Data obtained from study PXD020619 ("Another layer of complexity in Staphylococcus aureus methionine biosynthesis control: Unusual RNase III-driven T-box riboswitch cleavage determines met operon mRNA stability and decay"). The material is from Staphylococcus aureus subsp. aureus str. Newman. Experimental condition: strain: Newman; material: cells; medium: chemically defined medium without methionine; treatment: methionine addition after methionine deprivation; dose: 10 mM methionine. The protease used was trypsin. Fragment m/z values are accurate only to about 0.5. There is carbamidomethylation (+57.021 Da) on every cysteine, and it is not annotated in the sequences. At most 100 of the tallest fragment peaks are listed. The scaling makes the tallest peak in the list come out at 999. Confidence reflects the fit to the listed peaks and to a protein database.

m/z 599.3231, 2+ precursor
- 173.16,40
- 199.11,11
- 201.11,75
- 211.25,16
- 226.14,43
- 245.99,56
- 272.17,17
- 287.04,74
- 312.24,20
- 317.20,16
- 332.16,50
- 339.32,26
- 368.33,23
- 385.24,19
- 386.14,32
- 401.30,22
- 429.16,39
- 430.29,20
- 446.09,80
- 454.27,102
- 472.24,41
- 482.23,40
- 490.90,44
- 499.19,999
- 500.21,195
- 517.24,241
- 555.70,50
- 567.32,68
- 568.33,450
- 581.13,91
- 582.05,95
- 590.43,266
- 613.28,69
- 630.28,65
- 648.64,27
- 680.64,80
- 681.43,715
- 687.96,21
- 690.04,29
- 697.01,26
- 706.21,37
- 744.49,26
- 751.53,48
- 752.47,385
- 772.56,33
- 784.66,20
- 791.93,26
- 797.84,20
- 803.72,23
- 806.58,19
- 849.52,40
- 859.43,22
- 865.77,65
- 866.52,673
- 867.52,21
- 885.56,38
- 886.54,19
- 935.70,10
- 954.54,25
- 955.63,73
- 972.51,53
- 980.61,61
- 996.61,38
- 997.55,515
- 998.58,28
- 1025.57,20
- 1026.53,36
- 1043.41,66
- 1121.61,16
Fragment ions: 173.16 = a(2) | 201.11 = b(2) | 226.14 = y(2) | 332.16 = b(3) | 339.32 = y(3) | 429.16 = b(4)-NH3 | 454.27 = y(4) | 499.19 = b(5)-H2O or y(9)++ | 517.24 = b(5) | 568.33 = y(5) | 590.43 = prec-H2O++ | 613.28 = b(6)-NH3 | 630.28 = b(6) | 681.43 = y(6) | 744.49 = b(7) | 752.47 = y(7) | 849.52 = y(8)-NH3 | 859.43 = b(8) | 866.52 = y(8) | 867.52 = y(8) M+1 | 954.54 = b(9)-H2O | 972.51 = b(9) | 997.55 = y(9) | 998.58 = y(9) M+1 | 1025.57 = b(10)-H2O | 1026.53 = b(10)-NH3
Candidates, best first:
#1 SLMNAINDIAK[Label:13C(6)15N(2)] (99%)
Modifications: a heavy SILAC label on K11
Molecular formula: C44[13C]6H88N12[15N]2O17S
Theoretical neutral mass: 1196.6315 Da
Precursor error: +0.2 ppm
Cleavages seen: 8 of 10
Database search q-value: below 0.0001
Neutral mass: 1196.632 Da
Order not shown by the fragments: S1-L2, A10-K11